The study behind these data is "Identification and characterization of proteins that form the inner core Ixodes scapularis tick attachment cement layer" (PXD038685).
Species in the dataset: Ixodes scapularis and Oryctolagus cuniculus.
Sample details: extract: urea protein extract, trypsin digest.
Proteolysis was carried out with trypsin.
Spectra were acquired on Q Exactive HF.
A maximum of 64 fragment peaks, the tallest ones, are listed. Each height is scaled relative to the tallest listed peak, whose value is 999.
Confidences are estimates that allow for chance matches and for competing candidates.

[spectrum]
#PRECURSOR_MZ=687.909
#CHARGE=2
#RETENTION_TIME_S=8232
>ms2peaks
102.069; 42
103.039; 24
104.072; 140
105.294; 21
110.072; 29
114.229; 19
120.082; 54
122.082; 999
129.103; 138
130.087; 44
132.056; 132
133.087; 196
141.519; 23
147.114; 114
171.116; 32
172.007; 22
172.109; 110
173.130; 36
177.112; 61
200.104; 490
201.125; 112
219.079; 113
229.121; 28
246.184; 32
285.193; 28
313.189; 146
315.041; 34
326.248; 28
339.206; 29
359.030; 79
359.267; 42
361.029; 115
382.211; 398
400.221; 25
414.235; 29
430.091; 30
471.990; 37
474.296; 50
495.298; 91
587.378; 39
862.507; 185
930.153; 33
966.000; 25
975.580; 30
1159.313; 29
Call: [+43.0058]-GVLSIFQLDLVK - good, 90%
Chemical formula: C64H107N15O18; Explained intensity: 48%; Bonds covered: 9 of 11; Precursor neutral mass: 1373.803 Da; Stretches of unproven order: G1-V2, F6-Q7
Annotated peaks: 147.114 [y1], 246.184 [y2], 359.267 [y3], 474.296 [y4], 587.378 [y5], 862.507 [y7], 200.104 [b2], 313.189 [b3], 400.221 [b4], 129.103 [y1-H2O], 130.087 [y1-NH3], 382.211 [b4-H2O], 495.298 [b5-H2O], 172.109 [a2], 285.193 [a3], 173.130 [internal-LS-CO], 201.125 [internal-LS], 229.121 [internal-LD], 120.082 [imm F]